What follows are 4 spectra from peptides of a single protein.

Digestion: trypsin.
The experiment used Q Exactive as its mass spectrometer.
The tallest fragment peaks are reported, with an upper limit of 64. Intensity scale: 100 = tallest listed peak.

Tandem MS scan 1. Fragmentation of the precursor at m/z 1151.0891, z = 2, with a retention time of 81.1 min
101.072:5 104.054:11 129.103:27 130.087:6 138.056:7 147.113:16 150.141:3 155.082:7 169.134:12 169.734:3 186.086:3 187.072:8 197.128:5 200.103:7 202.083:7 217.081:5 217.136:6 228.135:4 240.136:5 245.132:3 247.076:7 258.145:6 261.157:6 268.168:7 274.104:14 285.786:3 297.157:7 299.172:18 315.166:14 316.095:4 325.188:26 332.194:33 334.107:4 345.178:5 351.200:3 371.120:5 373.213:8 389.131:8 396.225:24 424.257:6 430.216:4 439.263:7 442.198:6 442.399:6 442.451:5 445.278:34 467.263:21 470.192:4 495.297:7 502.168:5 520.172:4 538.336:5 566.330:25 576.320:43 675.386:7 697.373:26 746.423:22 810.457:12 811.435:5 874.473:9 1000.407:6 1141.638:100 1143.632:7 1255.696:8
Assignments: imm. Q at 101.072 | imm. M at 104.054 | y1-18 at 129.103 | y1-17 at 130.087 | y1 at 147.113 | internal-PG at 155.082 | internal-GQ at 186.086 | internal-EG at 187.072 | internal-QA at 200.103 | internal-NS at 202.083 | internal-SE at 217.081 | internal-MI-28 at 217.136 | internal-LN at 228.135 | internal-MI at 245.132 | b2 at 247.076 | y2-17 at 258.145 | internal-PGI at 268.168 | internal-SEG at 274.104 | internal-GIQ at 299.172 | y3-17 at 315.166 | b3-18 at 316.095 | internal-LNP at 325.188 | y3 at 332.194 | b3 at 334.107 | internal-DSEG at 389.131 | internal-PGIQ at 396.225 | internal-QAVM at 430.216 | y4 at 445.278 | internal-PGIQA at 467.263 | b5 at 520.172 | internal-PGIQAV at 566.330 | y5 at 576.320 | y6 at 675.386 | y7 at 746.423 | y11 at 1141.638 | y12 at 1255.696
Suggested sequence: MDSEGVNSLLNPGIQAVMIGQK
Certainty: 99%

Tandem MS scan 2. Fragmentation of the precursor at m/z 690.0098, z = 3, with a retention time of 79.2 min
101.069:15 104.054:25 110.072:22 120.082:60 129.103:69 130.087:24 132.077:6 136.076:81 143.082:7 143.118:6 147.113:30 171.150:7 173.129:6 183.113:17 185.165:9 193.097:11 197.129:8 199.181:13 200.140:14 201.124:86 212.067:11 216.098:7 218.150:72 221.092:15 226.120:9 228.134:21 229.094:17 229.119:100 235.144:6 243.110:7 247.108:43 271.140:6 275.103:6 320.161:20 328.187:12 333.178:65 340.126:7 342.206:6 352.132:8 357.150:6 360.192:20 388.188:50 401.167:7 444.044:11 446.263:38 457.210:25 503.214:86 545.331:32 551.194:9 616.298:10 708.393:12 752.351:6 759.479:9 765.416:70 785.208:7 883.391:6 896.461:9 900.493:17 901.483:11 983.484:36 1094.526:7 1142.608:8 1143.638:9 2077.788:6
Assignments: imm. M at 104.054 | y1-18 at 129.103 | y1-17 at 130.087 | imm. Y at 136.076 | y1 at 147.113 | internal-GY-28 at 193.097 | y2-18 at 200.140 | y2-17 at 201.124 | internal-QS at 216.098 | y2 at 218.150 | internal-GY at 221.092 | internal-IN at 228.134 | internal-NN at 229.094 | internal-ID at 229.119 | internal-NQ at 243.110 | a2 at 247.108 | b2 at 275.103 | internal-GYV at 320.161 | internal-VID at 328.187 | y3 at 333.178 | internal-IDL at 342.206 | internal-MGY at 352.132 | internal-NNQ at 357.150 | a3 at 360.192 | b3 at 388.188 | y4 at 446.263 | b4 at 503.214 | y5 at 545.331 | b5 at 616.298 | y6 at 708.393 | y7 at 765.416 | y8 at 896.461 | y9 at 983.484 | y10-17 at 1094.526
Suggested sequence: [Gln->pyro-Glu]-QYIDLINNQSMGYVIDAK
Certainty: 99%

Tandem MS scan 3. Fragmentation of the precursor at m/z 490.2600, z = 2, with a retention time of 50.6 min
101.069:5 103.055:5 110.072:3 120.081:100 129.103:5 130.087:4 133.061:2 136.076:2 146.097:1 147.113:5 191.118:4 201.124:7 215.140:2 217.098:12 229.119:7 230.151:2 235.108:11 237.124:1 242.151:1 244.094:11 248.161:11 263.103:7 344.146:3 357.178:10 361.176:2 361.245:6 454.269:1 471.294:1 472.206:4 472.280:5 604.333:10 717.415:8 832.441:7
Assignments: imm. F at 120.081 | y1-18 at 129.103 | y1-17 at 130.087 | y1 at 147.113 | internal-DI-28 at 201.124 | internal-LT at 215.140 | internal-DI at 229.119 | y2-18 at 230.151 | a2 at 235.108 | internal-QL at 242.151 | internal-DQ at 244.094 | y2 at 248.161 | b2 at 263.103 | internal-DID at 344.146 | internal-IDQ at 357.178 | y3 at 361.245 | y4-18 at 471.294 | internal-DIDQ at 472.206 | y4-17 at 472.280 | y5 at 604.333 | y6 at 717.415 | y7 at 832.441
Suggested sequence: FDIDQLTK
Certainty: 99%

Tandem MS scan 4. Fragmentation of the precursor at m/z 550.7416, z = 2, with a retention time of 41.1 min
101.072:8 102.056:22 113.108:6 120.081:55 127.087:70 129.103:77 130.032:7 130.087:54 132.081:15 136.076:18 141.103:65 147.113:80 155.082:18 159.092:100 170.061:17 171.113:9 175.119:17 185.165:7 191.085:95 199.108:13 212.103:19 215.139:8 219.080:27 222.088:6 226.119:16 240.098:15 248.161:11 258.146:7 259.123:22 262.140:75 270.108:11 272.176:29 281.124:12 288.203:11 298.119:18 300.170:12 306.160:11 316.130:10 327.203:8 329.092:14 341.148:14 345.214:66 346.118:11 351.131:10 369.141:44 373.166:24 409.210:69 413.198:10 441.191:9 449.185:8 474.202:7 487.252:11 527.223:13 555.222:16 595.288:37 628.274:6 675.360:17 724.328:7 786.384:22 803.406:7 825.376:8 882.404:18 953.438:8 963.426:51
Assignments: imm. E at 102.056 | imm. F at 120.081 | y1-18 at 129.103 | y1-17 at 130.087 | y1 at 147.113 | b2-64 at 155.082 | imm. W at 159.092 | a2 at 191.085 | b3-64 at 212.103 | b2 at 219.080 | y2 at 262.140 | internal-EW-18 at 298.119 | internal-EW at 316.130 | y3 at 409.210 | y6^2 at 413.198 | internal-WFD at 449.185 | internal-GTEW at 474.202 | y4 at 595.288 | b6-64 at 628.274 | y5 at 724.328 | y6 at 825.376 | y7 at 882.404 | y8 at 953.438
Suggested sequence: M[Oxidation]AGTEWFDK
Certainty: 99%

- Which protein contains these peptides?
  Multiple sugar transport system substrate-binding protein (HMPREF9195_01391, A0AA87NRL8, Treponema medium).

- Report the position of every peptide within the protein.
  MAGTEWFDK (213-221), FDIDQLTK (367-374), QYIDLINNQSMGYVIDAK (375-392), MDSEGVNSLLNPGIQAVMIGQK (393-414).

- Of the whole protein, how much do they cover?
  Coverage by residue: 57 of 436 (13%).